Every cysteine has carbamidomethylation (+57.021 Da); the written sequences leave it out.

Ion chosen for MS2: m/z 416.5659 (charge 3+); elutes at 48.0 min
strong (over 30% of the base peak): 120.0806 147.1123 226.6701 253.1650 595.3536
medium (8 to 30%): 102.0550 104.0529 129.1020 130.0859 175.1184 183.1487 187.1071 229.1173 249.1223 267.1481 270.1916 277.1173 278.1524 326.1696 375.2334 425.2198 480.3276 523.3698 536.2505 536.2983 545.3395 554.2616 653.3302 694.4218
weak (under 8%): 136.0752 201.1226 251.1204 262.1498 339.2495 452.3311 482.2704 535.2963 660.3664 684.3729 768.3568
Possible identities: {"LRPIDVEFMK": 0.99}
Modifications: none | Formula: C57H94N14O15S | Calculated monoisotopic mass: 1246.6744 Da | Mass error: +1.2 ppm | Matched intensity: 76% | Bond coverage: 7 of 9 | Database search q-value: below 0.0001 | Observed mass: 1246.676 Da | Order not fixed by the main ion series: L1-R2, P3-I4
Interpreted peaks: 102.0550 [immonium E]; 104.0529 [immonium M]; 120.0806 [immonium F]; 129.1020 [y1-H2O]; 130.0859 [y1-NH3]; 147.1123 [y1]; 175.1184 [b3-H2O++]; 201.1226 [internal ID-CO]; 229.1173 [internal ID]; 249.1223 [internal EF-CO]; 253.1650 [b2-NH3]; 270.1916 [b2]; 277.1173 [internal EF]; 278.1524 [y2]; 326.1696 [internal PID]; 339.2495 [a3]; 425.2198 [y3]; 452.3311 [a4]; 480.3276 [b4]; 482.2704 [internal RPID]; 536.2505 [y4-H2O]; 554.2616 [y4]; 595.3536 [b5]; 653.3302 [y5]; 694.4218 [b6]; 768.3568 [y6]

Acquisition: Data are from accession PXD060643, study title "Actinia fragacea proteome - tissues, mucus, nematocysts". Organism of origin: Actinia fragacea. Recorded for this sample: material: nematocysts; extract: SDT buffer protein extract, trypsin digest. Digestion of the proteins employed trypsin. The spectra were recorded on Q Exactive HF.